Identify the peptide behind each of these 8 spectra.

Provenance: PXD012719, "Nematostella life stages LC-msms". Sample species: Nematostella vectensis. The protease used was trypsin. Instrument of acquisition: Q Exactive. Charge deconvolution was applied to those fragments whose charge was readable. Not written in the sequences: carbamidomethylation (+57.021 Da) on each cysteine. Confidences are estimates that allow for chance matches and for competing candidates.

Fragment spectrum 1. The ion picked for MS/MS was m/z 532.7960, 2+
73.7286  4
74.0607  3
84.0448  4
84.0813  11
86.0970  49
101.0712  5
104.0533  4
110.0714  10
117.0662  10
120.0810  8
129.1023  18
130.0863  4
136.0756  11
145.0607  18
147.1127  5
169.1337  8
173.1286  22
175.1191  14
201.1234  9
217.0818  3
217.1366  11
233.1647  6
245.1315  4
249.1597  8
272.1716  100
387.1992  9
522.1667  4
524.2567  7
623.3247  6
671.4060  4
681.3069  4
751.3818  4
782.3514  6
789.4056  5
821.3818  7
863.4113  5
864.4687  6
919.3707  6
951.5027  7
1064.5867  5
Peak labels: 175.1191 [y1], 387.1992 [y3], 524.2567 [y4], 623.3247 [y5], 751.3818 [y6], 864.4687 [y7], 951.5027 [y8], 201.1234 [b2], 173.1286 [a2], 1064.5867 [p], 84.0448 [imm(Q-NH3)], 86.0970 [imm(L/I)], 101.0712 [imm(Q)], 110.0714 [imm(H)]
Ranked matches:
1) ISLQVHPDR (prob. 98%)
Elemental formula: C46H77N15O14
Share of listed intensity explained: 36%
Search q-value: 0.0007
Protein match: J domain-containing protein (NEMVEDRAFT_v1g184512, A7S1H0)

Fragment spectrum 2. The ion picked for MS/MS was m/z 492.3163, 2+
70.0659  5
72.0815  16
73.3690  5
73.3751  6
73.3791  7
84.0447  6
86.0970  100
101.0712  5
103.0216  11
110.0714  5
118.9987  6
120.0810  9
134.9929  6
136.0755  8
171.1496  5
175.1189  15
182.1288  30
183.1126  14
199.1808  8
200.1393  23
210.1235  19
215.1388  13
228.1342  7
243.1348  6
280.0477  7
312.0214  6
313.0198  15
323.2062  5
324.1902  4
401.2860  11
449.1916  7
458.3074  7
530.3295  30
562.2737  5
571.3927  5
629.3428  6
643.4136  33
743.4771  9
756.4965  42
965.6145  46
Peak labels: 175.1189 [y1], 401.2860 [y3], 530.3295 [y4], 643.4136 [y5], 756.4965 [y6], 228.1342 [b2], 210.1235 [b2-H2O], 323.2062 [b3-H2O], 324.1902 [b3-NH3], 101.0712 [a1], 200.1393 [a2], 215.1388 [IE-CO internal], 243.1348 [IE internal], 72.0815 [imm(V)], 84.0447 [imm(E-H2O)], 86.0970 [imm(L/I)]
Ranked matches:
1) QVIIELLR (prob. 99%)
Elemental formula: C45H82N12O12
Share of listed intensity explained: 58%
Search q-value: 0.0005
Protein match: Importin N-terminal domain-containing protein (NEMVEDRAFT_v1g177781, A7RH01)

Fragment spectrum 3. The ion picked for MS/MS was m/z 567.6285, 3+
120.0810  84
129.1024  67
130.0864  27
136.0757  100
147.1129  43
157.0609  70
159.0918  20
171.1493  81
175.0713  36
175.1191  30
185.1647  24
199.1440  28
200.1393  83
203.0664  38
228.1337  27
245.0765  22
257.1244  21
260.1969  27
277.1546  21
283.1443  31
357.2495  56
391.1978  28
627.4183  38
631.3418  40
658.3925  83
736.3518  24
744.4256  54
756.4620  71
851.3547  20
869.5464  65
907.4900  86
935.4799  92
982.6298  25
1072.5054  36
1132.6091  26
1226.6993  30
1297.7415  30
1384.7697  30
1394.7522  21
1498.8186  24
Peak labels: 147.1129 [y1], 260.1969 [y2], 357.2495 [y3], 627.4183 [y6], 756.4620 [y7], 869.5464 [y8], 982.6298 [y9], 1226.6993 [y11], 1297.7415 [y12], 1384.7697 [y13], 1498.8186 [y14], 203.0664 [b2], 129.1024 [y1-H2O], 130.0864 [y1-NH3], 175.0713 [a2]
Ranked matches:
1) SDNSADELLEAAKPLK (prob. 99%)
Elemental formula: C72H121N19O28
Share of listed intensity explained: 34%
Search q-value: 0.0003
Protein match: VWFA domain-containing protein (NEMVEDRAFT_v1g207953, A7S7E3)

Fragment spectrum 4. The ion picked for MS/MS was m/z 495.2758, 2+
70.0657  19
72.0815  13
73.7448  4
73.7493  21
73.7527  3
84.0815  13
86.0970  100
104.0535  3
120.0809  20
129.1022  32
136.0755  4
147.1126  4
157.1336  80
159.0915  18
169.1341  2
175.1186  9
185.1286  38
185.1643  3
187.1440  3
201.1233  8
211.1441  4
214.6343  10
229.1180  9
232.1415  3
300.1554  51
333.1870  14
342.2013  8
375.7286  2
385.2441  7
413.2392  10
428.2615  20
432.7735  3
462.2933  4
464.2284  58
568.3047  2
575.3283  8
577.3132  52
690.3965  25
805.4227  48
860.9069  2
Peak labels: 175.1186 [y1], 232.1415 [y2], 333.1870 [y3], 464.2284 [y4], 577.3132 [y5], 690.3965 [y6], 805.4227 [y7], 185.1286 [b2], 300.1554 [b3], 413.2392 [b4], 157.1336 [a2], 385.2441 [a4], 201.1233 [LD-CO internal], 229.1180 [LD internal], 342.2013 [LDL internal], 86.0970 [imm(L/I)], 104.0535 [imm(M)]
Ranked matches:
1) ALDLIMTGR (prob. 99%)
Elemental formula: C42H76N12O13S
Share of listed intensity explained: 71%
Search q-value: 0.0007
Protein match: Uncharacterized protein (NEMVEDRAFT_v1g175175, A7SWZ6)

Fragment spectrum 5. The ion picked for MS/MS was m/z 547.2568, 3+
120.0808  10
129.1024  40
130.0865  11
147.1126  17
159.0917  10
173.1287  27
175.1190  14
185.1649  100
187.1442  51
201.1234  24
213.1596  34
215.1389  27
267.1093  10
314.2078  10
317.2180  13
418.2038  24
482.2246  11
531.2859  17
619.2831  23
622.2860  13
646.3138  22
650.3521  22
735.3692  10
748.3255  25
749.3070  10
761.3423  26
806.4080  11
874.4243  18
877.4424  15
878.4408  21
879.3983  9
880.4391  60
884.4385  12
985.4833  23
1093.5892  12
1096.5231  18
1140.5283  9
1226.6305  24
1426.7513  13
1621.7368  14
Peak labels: 175.1190 [y1], 418.2038 [y3], 531.2859 [y4], 646.3138 [y5], 761.3423 [y6], 874.4243 [y7], 1140.5283 [y9], 482.2246 [b4-H2O], 619.2831 [b5-H2O], 748.3255 [b6-H2O], 749.3070 [b6-NH3]
Ranked matches:
1) QELEHELDDLNER (prob. 99%)
Elemental formula: C67H106N20O28
Share of listed intensity explained: 23%
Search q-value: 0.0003
Protein match: Myosin motor domain-containing protein (NEMVEDRAFT_v1g60683, A7RUF8)

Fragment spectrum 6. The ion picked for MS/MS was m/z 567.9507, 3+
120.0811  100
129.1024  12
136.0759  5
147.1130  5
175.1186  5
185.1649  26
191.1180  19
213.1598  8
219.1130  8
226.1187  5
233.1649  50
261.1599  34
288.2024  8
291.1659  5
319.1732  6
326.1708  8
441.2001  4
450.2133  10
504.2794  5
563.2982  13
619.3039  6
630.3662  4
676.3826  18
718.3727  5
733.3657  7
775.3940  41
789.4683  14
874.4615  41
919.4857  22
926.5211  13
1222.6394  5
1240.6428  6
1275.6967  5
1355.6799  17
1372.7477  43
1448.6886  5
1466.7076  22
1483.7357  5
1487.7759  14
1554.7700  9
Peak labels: 175.1186 [y1], 319.1732 [y3], 450.2133 [y4], 563.2982 [y5], 676.3826 [y6], 789.4683 [y7], 926.5211 [y8], 1240.6428 [y11], 1355.6799 [y12], 1483.7357 [y13], 1554.7700 [y14], 219.1130 [b2], 1222.6394 [y11-H2O], 1466.7076 [y13-NH3], 733.3657 [y13-H2O++], 191.1180 [a2], 120.0811 [imm(F)]
Ranked matches:
1) FAQDENAHLIIMGSR (prob. 99%)
Elemental formula: C73H116N22O23S
Share of listed intensity explained: 43%
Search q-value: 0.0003
Protein match: UspA domain-containing protein (NEMVEDRAFT_v1g244537, A7SDN9)

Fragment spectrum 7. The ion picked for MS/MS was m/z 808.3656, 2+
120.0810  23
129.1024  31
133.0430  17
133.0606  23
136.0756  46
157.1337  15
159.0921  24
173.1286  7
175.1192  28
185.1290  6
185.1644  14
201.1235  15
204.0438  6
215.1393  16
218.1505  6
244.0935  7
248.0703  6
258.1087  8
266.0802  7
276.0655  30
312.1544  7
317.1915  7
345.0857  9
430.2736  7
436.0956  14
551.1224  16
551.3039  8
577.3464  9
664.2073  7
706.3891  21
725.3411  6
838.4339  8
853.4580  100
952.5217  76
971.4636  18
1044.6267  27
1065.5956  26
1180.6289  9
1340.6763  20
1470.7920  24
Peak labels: 175.1192 [y1], 317.1915 [y3], 430.2736 [y4], 577.3464 [y5], 706.3891 [y6], 853.4580 [y7], 952.5217 [y8], 1180.6289 [y10], 1340.6763 [y11], 276.0655 [b2], 436.0956 [b3], 551.1224 [b4], 664.2073 [b5], 248.0703 [a2], 157.1337 [LA-CO internal], 185.1290 [LA internal], 120.0810 [imm(F)], 133.0430 [imm(C(cam))]
Ranked matches:
1) DCCDLVFEFLAAR (prob. 99%)
Elemental formula: C70H106N18O22S2
Share of listed intensity explained: 55%
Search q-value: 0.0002
Protein match: FAD dependent oxidoreductase domain-containing protein (NEMVEDRAFT_v1g165808, A7S323)

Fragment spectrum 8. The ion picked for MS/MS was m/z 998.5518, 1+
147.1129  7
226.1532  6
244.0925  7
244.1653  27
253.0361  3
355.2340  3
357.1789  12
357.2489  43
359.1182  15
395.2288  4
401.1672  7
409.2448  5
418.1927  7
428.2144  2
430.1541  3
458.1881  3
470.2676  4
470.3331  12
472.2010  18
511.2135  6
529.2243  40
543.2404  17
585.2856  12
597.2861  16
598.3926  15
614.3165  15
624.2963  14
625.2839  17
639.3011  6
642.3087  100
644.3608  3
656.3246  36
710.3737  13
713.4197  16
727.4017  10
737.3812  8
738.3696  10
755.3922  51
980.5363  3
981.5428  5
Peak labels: 147.1129 [y1], 244.1653 [y2], 357.2489 [y3], 470.3331 [y4], 598.3926 [y5], 713.4197 [y6], 401.1672 [b4], 529.2243 [b5], 642.3087 [b6], 755.3922 [b7], 226.1532 [y2-H2O], 511.2135 [b5-H2O], 624.2963 [b6-H2O], 625.2839 [b6-NH3], 737.3812 [b7-H2O], 738.3696 [b7-NH3], 614.3165 [a6], 727.4017 [a7], 980.5363 [p-H2O], 244.0925 [DQ internal], 355.2340 [QIL internal], 357.1789 [DQI internal], 359.1182 [DDQ internal], 458.1881 [VDDQ internal], 472.2010 [DDQI internal]
Ranked matches:
1) AVDDQILPK (prob. 99%)
Elemental formula: C44H75N11O15
Share of listed intensity explained: 77%
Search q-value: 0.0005
Protein match: Large ribosomal subunit protein eL6 (NEMVEDRAFT_v1g236919, A7S4S4)